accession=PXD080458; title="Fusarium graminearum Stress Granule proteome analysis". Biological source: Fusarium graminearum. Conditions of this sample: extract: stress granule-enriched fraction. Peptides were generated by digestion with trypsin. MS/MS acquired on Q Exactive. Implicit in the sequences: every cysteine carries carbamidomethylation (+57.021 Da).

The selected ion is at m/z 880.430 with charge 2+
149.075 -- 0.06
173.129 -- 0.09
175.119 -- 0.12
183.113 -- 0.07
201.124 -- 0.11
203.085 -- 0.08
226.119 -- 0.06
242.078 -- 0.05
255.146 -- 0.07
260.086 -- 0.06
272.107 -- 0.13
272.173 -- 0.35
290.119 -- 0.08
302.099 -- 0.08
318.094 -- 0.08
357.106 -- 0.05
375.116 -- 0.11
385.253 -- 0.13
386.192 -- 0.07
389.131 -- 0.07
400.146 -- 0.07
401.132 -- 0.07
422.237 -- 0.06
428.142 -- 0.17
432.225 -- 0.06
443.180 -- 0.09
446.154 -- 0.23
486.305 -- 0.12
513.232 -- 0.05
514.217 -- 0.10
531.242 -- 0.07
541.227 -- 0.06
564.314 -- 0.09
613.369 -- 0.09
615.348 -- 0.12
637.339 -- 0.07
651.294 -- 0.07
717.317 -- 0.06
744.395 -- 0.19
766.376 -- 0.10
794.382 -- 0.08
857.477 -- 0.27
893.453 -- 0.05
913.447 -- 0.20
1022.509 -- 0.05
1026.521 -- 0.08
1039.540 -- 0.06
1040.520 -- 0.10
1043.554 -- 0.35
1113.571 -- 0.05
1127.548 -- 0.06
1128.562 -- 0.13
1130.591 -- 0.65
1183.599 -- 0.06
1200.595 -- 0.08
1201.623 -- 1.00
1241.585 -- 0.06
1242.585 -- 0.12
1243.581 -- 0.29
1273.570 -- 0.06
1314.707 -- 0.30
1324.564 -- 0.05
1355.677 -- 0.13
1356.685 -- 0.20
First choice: GSDDAIASWLEETIPR 0.99
Calculated monoisotopic mass: 1758.8424 Da
Explained intensity: 58%
Bond coverage: 13 of 15
Observed mass: 1758.845 Da
Order not fixed by the main ion series: G1-D3
Fragment ions:
175.119 y1
272.173 y2
385.253 y3
486.305 y4
615.348 y5
744.395 y6
857.477 y7
1043.554 y8
1130.591 y9
1201.623 y10
1314.707 y11
260.086 b3
375.116 b4
446.154 b5
717.317 b8
255.146 y2-NH3
1026.521 y8-NH3
1113.571 y9-NH3
1183.599 y10-H2O
242.078 b3-H2O
357.106 b4-H2O
428.142 b5-H2O
541.227 b6-H2O
302.099 int DDA
318.094 int SDD
389.131 int SDDA